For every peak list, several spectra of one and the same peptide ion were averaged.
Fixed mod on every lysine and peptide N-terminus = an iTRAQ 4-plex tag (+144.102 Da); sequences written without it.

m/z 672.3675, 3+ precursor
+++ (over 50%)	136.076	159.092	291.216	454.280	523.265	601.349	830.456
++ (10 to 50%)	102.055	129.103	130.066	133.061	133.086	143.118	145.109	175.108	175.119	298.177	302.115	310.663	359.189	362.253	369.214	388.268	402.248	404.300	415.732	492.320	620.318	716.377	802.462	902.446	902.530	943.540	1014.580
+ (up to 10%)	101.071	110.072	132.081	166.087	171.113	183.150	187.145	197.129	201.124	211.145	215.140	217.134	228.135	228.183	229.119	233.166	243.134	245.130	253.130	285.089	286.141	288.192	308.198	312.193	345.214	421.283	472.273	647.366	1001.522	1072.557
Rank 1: TYNPPLIAVWDFYK, 99%
Modified residues: only the fixed ones
Formula: C94[13C]6H143N19[15N]2O23
Intensity explained: 60%
Order not shown by the fragments: T1-N3, P5-L6, V9-W10
Peak assignments: {"291.216": "y1", "454.280": "y2", "601.349": "y3", "716.377": "y4", "1001.522": "y6", "1072.557": "y7", "523.265": "b3", "620.318": "b4", "830.456": "b6", "943.540": "b7", "1014.580": "b8", "802.462": "a6", "143.118": "internal-AV-CO", "171.113": "internal-AV", "183.150": "internal-PL-CO", "211.145": "internal-PL", "302.115": "internal-WD", "308.198": "internal-PPL", "421.283": "internal-PPLI", "492.320": "internal-PPLIA", "136.076": "imm(Y)", "159.092": "imm(W)", "145.109": "intact tag"}

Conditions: Species: Plasmodium falciparum. Fragmentation was done with HCD.